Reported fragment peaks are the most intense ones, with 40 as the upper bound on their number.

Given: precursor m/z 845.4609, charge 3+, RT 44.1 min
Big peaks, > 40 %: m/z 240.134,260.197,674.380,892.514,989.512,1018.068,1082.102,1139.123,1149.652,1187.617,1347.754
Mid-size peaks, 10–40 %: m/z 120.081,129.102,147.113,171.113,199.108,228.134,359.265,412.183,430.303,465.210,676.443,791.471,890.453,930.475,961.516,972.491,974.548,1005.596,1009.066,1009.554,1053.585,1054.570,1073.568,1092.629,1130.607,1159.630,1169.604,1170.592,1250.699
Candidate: GSLNGASFRVPTPTGSLTDFVAVLK
Chance of being right: 99%
Runners-up: none found
Mods: none | Monoisotopic mass: 2533.3540 Da | Precursor mass error: +2.7 ppm | Bond coverage: 19 of 24 | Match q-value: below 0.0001 | Protein match: Glyceraldehyde-3-phosphate dehydrogenase (Amuc_1417, B2UKW7) | Protein's organism: Akkermansia muciniphila | Neutral mass: 2533.361 Da
Labelled peaks: imm(F) 120.081, y1-H2O+ 129.102, y1+ 147.113, internal-VA 171.113, internal-PT 199.108, internal-LN 228.134, b3-H2O+ 240.134, y2+ 260.197, y3+ 359.265, b5-NH3+ 412.183, y4+ 430.303, y13++ 674.380, y6+ 676.443, y7+ 791.471, b9+ 890.453, y8+ 892.514, a10+ 961.516, b10-NH3+ 972.491, y18++ 974.548, b10+ 989.512, y9+ 1005.596, y19-H2O++ 1009.066, y19-NH3++ 1009.554, y19++ 1018.068, y20++ 1053.585, y21++ 1082.102, y10+ 1092.629, y22-NH3++ 1130.607, y22++ 1139.123, y11+ 1149.652, a12+ 1159.630, b12-H2O+ 1169.604, b12-NH3+ 1170.592, b12+ 1187.617, y12+ 1250.699, y13+ 1347.754

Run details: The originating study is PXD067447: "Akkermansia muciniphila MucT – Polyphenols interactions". The origin of the sample is Akkermansia muciniphila ATCC BAA-835. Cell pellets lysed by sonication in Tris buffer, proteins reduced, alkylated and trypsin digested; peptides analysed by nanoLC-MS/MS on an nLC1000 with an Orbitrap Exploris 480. The protein sample was treated with trypsin for digestion. Instrument: Orbitrap Exploris 480, HCD.